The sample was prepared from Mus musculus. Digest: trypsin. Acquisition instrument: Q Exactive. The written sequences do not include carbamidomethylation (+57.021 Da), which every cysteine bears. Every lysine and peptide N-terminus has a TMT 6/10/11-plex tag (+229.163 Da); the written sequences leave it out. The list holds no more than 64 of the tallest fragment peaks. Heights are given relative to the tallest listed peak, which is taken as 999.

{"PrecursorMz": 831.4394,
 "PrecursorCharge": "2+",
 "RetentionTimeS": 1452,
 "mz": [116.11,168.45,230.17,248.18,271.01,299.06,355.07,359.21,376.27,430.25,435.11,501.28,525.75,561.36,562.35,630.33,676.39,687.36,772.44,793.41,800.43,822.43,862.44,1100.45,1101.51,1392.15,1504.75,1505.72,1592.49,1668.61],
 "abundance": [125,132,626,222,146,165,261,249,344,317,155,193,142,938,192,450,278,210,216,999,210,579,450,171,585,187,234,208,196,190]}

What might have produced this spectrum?
EAAEGLGEDGAGK (prob. 99%)

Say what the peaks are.
230.17 (tag ion) | 359.21 (b1) | 376.27 (y1) | 430.25 (b2) | 501.28 (b3) | 561.36 (y4) | 630.33 (b4) | 676.39 (y5) | 687.36 (b5) | 772.44 (a6) | 800.43 (b6) | 822.43 (p-18^2) | 862.44 (y7) | 1101.51 (b9)

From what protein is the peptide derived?
Capping protein inhibiting regulator of actin like (Cracdl, E9Q3M9), residues 13 to 25.

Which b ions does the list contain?
b1, b2, b3, b4, b5, b6 and b9.

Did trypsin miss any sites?
Missed cleavages: none.